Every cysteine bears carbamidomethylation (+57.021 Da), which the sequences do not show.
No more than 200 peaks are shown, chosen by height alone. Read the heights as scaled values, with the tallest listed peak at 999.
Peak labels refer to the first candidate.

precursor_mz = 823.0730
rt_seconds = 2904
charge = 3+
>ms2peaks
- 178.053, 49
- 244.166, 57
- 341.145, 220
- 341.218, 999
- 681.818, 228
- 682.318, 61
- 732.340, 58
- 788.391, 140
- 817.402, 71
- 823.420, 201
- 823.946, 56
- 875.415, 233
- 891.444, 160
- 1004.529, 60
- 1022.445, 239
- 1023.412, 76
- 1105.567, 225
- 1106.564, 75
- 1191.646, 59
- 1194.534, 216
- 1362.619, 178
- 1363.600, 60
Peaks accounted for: y2 = 244.166; y3 = 341.218; y7 = 788.391; y8 = 875.415; y11 = 1194.534; y13 = 1362.619; y13++ = 681.818; y14++ = 732.340; b7 = 891.444; b8 = 1004.529; b9 = 1105.567; precursor-NH3+++ = 817.402; int. QDP = 341.145; y13++ 13C = 682.318; b9 13C = 1106.564
Candidate: IKIEDEYLTPAGDFSGFQDPPK
Estimated confidence: very likely, 90%
Chemical formula: C113H167N25O37; Matched intensity: 80%; From protein: ABC transporter substrate-binding protein (RAM_04365, A0A9R0NRM1); Measured neutral mass: 2466.197 Da; Residues whose order the peaks leave open: I1-Y7, P10-A11, G12-F14, G16-D19, P21-K22

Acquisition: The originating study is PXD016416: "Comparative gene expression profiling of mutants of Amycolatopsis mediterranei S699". Organism of origin: Amycolatopsis mediterranei S699. Conditions of this sample: material: cells. Digest: trypsin. Instrument for these spectra: Q Exactive.